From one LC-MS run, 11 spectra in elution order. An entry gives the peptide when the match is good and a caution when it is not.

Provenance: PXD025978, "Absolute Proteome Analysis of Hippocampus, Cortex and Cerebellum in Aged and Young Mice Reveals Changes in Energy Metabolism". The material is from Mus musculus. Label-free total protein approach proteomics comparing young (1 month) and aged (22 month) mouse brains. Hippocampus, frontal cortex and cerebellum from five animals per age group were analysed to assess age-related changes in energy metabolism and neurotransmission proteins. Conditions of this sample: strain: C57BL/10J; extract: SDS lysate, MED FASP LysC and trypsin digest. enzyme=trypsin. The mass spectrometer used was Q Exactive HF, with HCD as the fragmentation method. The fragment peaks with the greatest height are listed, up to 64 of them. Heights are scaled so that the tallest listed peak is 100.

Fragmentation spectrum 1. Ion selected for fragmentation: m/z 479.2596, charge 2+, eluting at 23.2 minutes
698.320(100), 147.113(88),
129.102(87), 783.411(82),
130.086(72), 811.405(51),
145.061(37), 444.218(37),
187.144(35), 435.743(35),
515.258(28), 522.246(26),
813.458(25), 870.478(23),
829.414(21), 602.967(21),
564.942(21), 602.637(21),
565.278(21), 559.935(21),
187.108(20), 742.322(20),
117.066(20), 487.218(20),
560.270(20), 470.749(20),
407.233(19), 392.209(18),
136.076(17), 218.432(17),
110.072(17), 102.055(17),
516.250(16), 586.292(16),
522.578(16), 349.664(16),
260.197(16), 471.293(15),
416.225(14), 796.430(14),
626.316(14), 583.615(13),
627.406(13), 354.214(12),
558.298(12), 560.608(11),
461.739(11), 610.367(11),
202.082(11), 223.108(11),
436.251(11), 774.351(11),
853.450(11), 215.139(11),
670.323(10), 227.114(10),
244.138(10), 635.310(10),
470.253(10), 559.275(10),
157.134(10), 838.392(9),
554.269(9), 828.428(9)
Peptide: SGGERPNLK, probability 0.99
Formula: C39H68N14O14; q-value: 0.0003; From protein: Ras-related protein Rab-1B (Rab1b, Q9D1G1); Residues: 179-187; Cleavage: one end was not made by the enzyme
Fragment assignments:
  698.320 b7
  147.113 y1
  129.102 y1-H2O
  783.411 a8
  130.086 y1-NH3
  811.405 b8
  145.061 b2
  435.743 y8++
  813.458 y7
  870.478 y8
  117.066 a2
  470.749 prec-NH3++
  407.233 y7++
  102.055 immonium E
  349.664 b7++
  260.197 y2
  471.293 y4
  796.430 y7-NH3
  610.367 y5-NH3
  202.082 b3
  853.450 y8-NH3
  670.323 a7
  470.253 prec-H2O++

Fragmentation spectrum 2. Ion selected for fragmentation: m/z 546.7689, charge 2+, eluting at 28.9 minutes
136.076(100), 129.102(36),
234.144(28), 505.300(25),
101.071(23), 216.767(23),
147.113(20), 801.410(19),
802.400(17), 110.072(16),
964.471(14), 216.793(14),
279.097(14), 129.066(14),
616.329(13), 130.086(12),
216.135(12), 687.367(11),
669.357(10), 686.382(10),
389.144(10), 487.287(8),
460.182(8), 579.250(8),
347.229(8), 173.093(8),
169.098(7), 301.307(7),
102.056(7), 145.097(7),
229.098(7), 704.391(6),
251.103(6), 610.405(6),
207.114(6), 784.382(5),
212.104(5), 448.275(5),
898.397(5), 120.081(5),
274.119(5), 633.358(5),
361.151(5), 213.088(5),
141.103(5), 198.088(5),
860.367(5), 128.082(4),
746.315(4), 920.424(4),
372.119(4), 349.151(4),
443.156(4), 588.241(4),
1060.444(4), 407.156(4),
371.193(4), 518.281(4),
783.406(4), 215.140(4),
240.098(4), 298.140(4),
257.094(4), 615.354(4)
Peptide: GAYD[Dehydrated]AQGTLSK, probability 0.90
Formula: C47H73N13O17; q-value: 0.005
Fragment assignments:
  136.076 immonium Y
  129.102 y1-H2O
  234.144 y2
  505.300 y5
  101.071 a2
  147.113 y1
  801.410 y8
  964.471 y9
  129.066 b2
  616.329 y6-NH3
  130.086 y1-NH3
  216.135 y2-H2O
  687.367 y7-NH3
  686.382 y7-H2O
  389.144 b4
  487.287 y5-H2O
  460.182 b5
  347.229 y3
  704.391 y7
  784.382 y8-NH3
  448.275 y4
  274.119 b3-H2O
  633.358 y6
  361.151 a4
  746.315 b8
  588.241 b6
  783.406 y8-H2O
  215.140 internal-TL
  615.354 y6-H2O

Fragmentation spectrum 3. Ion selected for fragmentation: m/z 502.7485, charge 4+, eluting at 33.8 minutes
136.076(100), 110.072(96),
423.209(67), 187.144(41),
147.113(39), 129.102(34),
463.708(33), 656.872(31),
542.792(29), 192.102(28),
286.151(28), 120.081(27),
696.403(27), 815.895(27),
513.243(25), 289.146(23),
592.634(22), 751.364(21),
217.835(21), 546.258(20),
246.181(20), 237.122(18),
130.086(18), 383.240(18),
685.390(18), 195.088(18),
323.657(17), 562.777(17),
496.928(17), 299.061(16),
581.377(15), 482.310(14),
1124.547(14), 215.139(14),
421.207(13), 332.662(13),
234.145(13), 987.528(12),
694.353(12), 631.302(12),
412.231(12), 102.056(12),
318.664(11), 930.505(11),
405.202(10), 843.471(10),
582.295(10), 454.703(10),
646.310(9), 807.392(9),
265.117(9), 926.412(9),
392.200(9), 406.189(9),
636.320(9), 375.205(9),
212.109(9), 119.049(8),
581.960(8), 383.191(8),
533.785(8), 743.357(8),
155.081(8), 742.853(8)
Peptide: YTIENPRHFVDSHHQK, probability 0.90
Formula: C89H130N28O26; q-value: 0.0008; From protein: Staphylococcal nuclease domain-containing protein 1 (Snd1, Q78PY7); Residues: 178-193
Fragment assignments:
  136.076 immonium Y
  110.072 immonium H
  147.113 y1
  129.102 y1-H2O
  120.081 immonium F
  815.895 y13++
  237.122 a2
  130.086 y1-NH3
  694.353 y11++
  412.231 y3
  102.056 immonium E
  318.664 y5++
  582.295 y14+++ 13C
  265.117 b2
  636.320 y5
  581.960 y14+++
  743.357 y12-NH3++ 13C
  742.853 y12-NH3++

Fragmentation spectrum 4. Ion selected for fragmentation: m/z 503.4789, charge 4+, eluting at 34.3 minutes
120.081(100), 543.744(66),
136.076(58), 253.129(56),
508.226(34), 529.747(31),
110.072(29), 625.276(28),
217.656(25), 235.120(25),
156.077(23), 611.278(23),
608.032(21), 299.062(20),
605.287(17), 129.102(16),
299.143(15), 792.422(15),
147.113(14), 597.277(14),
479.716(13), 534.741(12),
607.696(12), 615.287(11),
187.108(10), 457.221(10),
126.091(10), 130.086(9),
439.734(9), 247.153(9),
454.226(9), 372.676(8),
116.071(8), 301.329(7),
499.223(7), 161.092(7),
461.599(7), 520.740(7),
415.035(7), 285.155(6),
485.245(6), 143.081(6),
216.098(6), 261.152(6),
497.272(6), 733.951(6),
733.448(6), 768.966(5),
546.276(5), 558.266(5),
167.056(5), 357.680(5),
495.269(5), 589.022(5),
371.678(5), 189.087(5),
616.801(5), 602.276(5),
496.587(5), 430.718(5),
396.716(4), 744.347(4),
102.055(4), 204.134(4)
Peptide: SSRHHHTDGAYFGTGFPH, probability 0.99
Formula: C89H119N29O26; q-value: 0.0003; Cleavage: one end was not made by the enzyme
Fragment assignments:
  120.081 immonium F
  543.744 b10++
  136.076 immonium Y
  253.129 y2
  508.226 b9++
  110.072 immonium H
  625.276 b11++
  235.120 y2-H2O
  156.077 y1
  605.287 b5
  299.143 y6-H2O++
  597.277 y6-H2O
  479.716 b8++
  534.741 b10-H2O++
  615.287 y6
  457.221 y4
  372.676 y7-H2O++
  499.223 prec-NH3++++
  216.098 internal-GTG
  558.266 y5
  371.678 b6++
  744.347 y7-H2O

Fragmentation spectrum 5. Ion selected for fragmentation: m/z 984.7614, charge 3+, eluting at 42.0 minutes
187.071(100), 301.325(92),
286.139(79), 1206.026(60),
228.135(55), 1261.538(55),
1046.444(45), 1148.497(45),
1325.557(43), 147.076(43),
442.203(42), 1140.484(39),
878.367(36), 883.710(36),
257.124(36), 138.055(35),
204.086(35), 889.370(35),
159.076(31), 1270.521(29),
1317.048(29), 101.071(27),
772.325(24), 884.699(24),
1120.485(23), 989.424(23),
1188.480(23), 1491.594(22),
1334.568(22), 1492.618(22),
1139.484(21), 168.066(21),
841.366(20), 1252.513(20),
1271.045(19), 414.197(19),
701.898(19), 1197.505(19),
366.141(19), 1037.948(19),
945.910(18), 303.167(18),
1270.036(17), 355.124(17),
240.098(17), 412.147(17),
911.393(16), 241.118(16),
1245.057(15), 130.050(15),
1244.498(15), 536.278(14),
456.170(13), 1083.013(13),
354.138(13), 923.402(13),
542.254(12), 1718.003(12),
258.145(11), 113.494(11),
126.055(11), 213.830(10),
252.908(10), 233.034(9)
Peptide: DAVQQDGFNSLNTAHTTENHGTGN[Deamidated]HSAQ, probability 0.75 / DAVQQDGFNSLN[Deamidated]TAHTTENHGTGNHSAQ, probability 0.05
The doubt is over which residue is modified.
Fragment assignments (top candidate):
  187.071 b2
  286.139 b3
  1206.026 y23++
  228.135 internal-VQ
  1261.538 y24-NH3++
  1046.444 y20++
  1148.497 y22++
  1325.557 y25-NH3++
  147.076 y1
  442.203 y4
  257.124 internal-QQ
  889.370 y17++
  159.076 a2
  101.071 immonium Q
  772.325 y8
  989.424 y19++
  1491.594 y14
  1139.484 y22-H2O++
  841.366 b16-H2O++
  414.197 b4
  1197.505 y23-NH3++
  1037.948 y20-NH3++
  945.910 y18++
  1270.036 y24++
  130.050 y1-NH3
  542.254 b5
  258.145 a3

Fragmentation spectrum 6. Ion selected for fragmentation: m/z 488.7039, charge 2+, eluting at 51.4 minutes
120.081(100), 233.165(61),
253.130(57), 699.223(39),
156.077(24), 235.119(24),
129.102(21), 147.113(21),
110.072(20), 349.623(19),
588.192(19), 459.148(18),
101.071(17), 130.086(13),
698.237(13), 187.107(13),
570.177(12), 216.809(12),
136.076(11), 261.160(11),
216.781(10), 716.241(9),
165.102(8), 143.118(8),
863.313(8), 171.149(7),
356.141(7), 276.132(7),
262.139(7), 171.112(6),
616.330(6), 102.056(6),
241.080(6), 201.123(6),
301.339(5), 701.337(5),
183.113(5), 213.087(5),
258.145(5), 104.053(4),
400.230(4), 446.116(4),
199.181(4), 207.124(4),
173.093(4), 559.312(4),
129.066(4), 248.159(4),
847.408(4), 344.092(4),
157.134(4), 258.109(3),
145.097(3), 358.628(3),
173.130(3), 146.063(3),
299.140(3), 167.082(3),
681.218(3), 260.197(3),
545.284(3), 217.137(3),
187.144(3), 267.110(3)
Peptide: LFQECCPH, probability 0.99
Formula: C42H61N11O12S2; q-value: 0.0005; From protein: Heterogeneous nuclear ribonucleoprotein K (Hnrnpk, P61979); Residues: 180-187; Cleavage: one end was not made by the enzyme
Fragment assignments:
  120.081 immonium F
  233.165 a2
  253.130 y2
  699.223 y6-NH3
  156.077 y1
  235.119 y2-H2O
  110.072 immonium H
  349.623 y6-H2O++
  588.192 y5
  459.148 y4
  101.071 immonium Q
  698.237 y6-H2O
  570.177 y5-H2O
  261.160 b2
  863.313 y7
  356.141 y3
  276.132 internal-FQ
  102.056 immonium E
  258.109 internal-QE
  358.628 y6++

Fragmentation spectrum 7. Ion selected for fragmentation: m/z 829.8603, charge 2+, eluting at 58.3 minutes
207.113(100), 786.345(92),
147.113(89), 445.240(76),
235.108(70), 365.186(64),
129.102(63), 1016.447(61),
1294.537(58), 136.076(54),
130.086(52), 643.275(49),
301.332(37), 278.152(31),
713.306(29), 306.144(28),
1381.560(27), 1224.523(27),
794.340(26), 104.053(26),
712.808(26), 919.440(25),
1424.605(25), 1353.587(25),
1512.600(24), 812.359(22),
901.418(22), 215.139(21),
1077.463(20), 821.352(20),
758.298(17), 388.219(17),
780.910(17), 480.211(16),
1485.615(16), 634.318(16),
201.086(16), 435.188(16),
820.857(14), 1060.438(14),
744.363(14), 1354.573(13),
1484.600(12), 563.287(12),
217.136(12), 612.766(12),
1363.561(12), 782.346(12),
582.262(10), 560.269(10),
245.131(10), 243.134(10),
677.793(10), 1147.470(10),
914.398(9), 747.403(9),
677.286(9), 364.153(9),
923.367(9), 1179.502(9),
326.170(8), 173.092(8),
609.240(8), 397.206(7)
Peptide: AYAEFYRN[Deamidated]YDSMK, probability 0.99
Formula: C75H103N17O24S; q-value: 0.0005; From protein: Cytochrome c oxidase subunit 6C (Cox6c, Q9CPQ1); Residues: 49-61
Fragment assignments:
  207.113 a2
  147.113 y1
  235.108 b2
  365.186 y3
  129.102 y1-H2O
  1016.447 b8
  1294.537 b10
  136.076 immonium Y
  130.086 y1-NH3
  643.275 y5
  278.152 y2
  713.306 y11++ 13C
  306.144 b3
  1381.560 b11
  1224.523 y9
  794.340 y12++
  104.053 immonium M
  712.808 y11++
  1424.605 y11
  1353.587 y10
  1512.600 b12
  901.418 b7
  1077.463 y8
  821.352 prec-NH3++
  758.298 y6
  480.211 y4
  201.086 internal-AE
  435.188 b4
  820.857 prec-H2O++
  1060.438 y8-NH3
  612.766 y9++
  1363.561 b11-H2O
  582.262 b5
  677.793 y10++ 13C
  914.398 y7
  677.286 y10++
  1179.502 b9
  173.092 internal-AE-CO

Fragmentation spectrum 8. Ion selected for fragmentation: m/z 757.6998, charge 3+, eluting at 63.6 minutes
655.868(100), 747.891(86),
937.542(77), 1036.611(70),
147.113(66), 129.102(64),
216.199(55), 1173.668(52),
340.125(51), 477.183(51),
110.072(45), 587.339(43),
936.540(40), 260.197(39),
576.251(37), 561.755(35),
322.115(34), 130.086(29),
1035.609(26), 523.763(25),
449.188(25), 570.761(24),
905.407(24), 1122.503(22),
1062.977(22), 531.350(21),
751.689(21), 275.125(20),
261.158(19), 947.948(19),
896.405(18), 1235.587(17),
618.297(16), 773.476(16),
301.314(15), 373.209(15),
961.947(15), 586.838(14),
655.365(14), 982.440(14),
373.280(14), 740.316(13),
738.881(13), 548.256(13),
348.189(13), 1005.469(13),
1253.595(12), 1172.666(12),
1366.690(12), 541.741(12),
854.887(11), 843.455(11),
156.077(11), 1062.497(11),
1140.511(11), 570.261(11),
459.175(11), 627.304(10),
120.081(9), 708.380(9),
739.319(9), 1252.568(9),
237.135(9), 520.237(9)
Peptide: AFVRRDWDNSGPFCGTISNK at M+1, probability 0.90
Formula: C99H148N30O30S; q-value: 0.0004; From protein: Protein PALS2 (Pals2, Q9JLB0); Residues: 298-317
Fragment assignments:
  147.113 y1
  129.102 y1-H2O
  130.086 y1-NH3
  523.763 b8++
  905.407 b16++
  751.689 prec-NH3+++
  261.158 y2
  896.405 b16-H2O++
  373.209 b6++
  961.947 b17++
  348.189 y3
  1005.469 b18++
  854.887 b15++
  1062.497 b19++
  120.081 immonium F

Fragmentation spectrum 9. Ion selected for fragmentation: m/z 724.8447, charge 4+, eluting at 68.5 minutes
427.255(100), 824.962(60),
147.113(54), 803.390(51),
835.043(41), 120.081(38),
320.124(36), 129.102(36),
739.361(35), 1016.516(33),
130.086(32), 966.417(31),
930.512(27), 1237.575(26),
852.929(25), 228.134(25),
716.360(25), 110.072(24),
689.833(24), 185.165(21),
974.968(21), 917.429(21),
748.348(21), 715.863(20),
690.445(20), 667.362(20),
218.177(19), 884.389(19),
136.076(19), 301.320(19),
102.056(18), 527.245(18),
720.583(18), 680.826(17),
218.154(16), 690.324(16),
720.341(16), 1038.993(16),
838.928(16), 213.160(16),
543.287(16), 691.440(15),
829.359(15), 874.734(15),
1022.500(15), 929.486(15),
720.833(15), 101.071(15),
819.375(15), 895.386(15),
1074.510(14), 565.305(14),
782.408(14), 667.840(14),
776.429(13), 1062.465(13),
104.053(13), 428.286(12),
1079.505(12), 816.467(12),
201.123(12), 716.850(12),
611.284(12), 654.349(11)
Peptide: MMRARQYPWGTVQVENEAHCDFVK at M+1, probability 0.90
Formula: C126H191N37O36S3; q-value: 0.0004; From protein: Septin-6 (Septin6, Q9R1T4); Residues: 250-273
Fragment assignments:
  147.113 y1
  803.390 b13++
  835.043 b21+++
  120.081 immonium F
  129.102 y1-H2O
  739.361 b12++
  130.086 y1-NH3
  852.929 b14++
  110.072 immonium H
  689.833 b11++
  748.348 y6
  136.076 immonium Y
  102.056 immonium E
  680.826 b11-H2O++
  720.341 prec-NH3++++
  1038.993 b17++
  101.071 immonium Q
  819.375 y7
  1074.510 b18++
  1062.465 y9
  104.053 immonium M
  611.284 y5

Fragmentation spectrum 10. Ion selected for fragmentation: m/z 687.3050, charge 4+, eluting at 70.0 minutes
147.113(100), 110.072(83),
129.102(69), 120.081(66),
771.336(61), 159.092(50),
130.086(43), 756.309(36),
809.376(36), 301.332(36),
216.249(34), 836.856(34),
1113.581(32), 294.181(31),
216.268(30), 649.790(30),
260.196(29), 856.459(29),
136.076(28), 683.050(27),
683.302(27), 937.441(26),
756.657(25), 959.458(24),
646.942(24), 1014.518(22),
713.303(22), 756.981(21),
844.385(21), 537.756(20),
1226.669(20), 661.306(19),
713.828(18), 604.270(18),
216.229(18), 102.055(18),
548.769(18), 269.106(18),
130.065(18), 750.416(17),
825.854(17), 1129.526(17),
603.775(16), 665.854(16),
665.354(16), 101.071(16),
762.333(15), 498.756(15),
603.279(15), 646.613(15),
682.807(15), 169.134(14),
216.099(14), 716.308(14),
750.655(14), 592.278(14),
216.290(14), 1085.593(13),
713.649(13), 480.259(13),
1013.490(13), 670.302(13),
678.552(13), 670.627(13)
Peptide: EIRSQLECHSDQN[Deamidated]MHQAEEWFK, probability 0.95
Formula: C116H172N34O40S2; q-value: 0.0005; From protein: Neurofilament medium polypeptide (Nefm, P08553); Residues: 270-291
Fragment assignments:
  147.113 y1
  110.072 immonium H
  129.102 y1-H2O
  120.081 immonium F
  771.336 b13++
  159.092 immonium W
  130.086 y1-NH3
  756.309 b19+++
  809.376 y6
  836.856 b14++
  294.181 y2
  649.790 b11++
  856.459 b7
  683.050 prec-NH3++++
  683.302 prec-NH3++++ 13C
  937.441 y7
  959.458 b8
  646.942 b16+++ 13C
  713.303 b18+++
  537.756 y8++
  713.828 b12++
  102.055 a1
  548.769 b9++
  269.106 internal-MH
  825.854 y13++
  603.775 y9++ 13C
  101.071 immonium Q
  762.333 b13-H2O++
  603.279 y9++
  646.613 b16+++
  682.807 prec-H2O++++
  216.099 internal-SQ
  716.308 y11-NH3++
  592.278 b10++
  480.259 y3
  670.302 b17+++

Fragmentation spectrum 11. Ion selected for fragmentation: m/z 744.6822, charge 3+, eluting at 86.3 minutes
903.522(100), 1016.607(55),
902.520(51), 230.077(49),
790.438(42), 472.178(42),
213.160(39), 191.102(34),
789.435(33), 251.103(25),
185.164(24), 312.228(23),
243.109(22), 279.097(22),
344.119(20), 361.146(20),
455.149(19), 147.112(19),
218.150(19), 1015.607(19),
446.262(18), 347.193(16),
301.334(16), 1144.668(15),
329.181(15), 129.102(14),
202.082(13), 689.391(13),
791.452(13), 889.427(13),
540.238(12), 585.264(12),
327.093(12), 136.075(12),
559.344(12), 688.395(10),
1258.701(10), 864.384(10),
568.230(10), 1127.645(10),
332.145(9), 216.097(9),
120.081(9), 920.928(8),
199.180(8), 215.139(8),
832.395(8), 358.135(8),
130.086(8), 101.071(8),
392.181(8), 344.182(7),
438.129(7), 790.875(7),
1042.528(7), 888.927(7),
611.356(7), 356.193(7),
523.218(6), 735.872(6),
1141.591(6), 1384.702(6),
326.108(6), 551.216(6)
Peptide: DYLLM[Oxidation]EEEFIRNQEQMK, probability 0.80
Fragment assignments:
  251.103 a2
  279.097 b2
  147.112 y1
  129.102 y1-H2O
  889.427 y14-CH4SO++ 13C
  136.075 immonium Y
  864.384 y13++
  120.081 immonium F
  920.928 y14++
  832.395 y13-CH4SO++
  130.086 y1-NH3
  101.071 immonium Q
  392.181 b3
  790.875 y12++
  888.927 y14-CH4SO++